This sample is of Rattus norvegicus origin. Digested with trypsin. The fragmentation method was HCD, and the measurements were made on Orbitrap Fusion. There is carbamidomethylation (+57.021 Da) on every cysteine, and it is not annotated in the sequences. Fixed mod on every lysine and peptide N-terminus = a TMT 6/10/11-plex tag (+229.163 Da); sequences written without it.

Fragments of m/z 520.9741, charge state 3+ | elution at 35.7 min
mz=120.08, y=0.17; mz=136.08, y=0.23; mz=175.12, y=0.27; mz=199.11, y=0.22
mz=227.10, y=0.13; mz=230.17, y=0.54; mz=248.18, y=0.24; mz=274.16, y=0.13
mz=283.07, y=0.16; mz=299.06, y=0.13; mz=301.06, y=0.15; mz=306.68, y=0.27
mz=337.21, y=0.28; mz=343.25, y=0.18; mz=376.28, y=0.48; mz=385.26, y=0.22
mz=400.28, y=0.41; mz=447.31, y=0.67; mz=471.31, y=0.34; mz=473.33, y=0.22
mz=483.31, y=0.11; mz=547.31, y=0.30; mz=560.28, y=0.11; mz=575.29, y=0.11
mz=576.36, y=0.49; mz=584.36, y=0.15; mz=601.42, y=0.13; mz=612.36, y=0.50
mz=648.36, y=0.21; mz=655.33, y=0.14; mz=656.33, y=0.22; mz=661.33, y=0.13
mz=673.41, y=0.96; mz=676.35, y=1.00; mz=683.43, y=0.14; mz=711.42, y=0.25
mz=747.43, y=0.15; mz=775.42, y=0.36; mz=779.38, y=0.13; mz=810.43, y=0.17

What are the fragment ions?
199.11 int PE-CO, 227.10 int PE, 230.17 tag ion, 337.21 y(4)++, 376.28 y(1), 400.28 b(2), 447.31 y(2), 483.31 b(3)-CH4SO, 547.31 b(3), 576.36 y(3), 612.36 b(4)-CH4SO, 648.36 a(4), 673.41 y(4), 676.35 b(4), 711.42 b(5)-CH4SO, 747.43 a(5), 775.42 b(5)

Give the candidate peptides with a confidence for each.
{"GLM[+15.9949]EVLPEAK": "confident"}